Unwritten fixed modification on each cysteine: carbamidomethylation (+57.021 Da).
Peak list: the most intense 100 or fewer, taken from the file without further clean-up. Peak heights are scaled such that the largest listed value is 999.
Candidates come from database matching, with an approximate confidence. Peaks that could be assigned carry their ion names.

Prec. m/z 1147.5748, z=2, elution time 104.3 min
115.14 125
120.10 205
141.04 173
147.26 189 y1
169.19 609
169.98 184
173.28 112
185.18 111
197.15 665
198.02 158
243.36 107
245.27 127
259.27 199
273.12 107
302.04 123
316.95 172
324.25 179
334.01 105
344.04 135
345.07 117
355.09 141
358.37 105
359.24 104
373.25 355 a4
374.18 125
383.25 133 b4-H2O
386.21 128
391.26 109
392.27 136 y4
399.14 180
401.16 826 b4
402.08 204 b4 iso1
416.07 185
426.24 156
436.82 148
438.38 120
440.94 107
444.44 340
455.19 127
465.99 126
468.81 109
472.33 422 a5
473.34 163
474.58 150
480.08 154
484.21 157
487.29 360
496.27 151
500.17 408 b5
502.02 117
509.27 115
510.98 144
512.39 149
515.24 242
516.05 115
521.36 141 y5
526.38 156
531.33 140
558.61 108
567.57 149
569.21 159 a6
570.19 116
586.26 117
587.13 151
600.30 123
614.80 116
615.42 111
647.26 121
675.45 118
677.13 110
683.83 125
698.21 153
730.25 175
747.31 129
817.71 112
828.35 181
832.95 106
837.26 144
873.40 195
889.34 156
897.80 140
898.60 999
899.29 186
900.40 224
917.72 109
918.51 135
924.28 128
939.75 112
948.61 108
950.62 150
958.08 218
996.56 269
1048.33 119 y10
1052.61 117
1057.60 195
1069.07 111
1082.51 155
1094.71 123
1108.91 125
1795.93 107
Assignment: FGVPVPAGFAAMTVEEAVEASSK - 0.90
Calculated monoisotopic mass: 2293.1300 Da | Bonds covered: 6 of 22 | Source protein: Succinate--CoA ligase [ADP-forming] subunit beta (sucC, A0A147IW44) | Location: 15-37 | Observed mass: 2293.135 Da | Order not fixed by the main ion series: F1-P4, P6-T13, V14-V18, A20-S22

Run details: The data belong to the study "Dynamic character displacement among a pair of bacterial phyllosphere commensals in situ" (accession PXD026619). The study covers Rhizobium sp. Leaf68 and Sphingomonas sp. Leaf257. The proteins were cleaved with trypsin. Spectra from Orbitrap Fusion, fragmentation method HCD. Expect fragment mass errors of up to 0.5 m/z.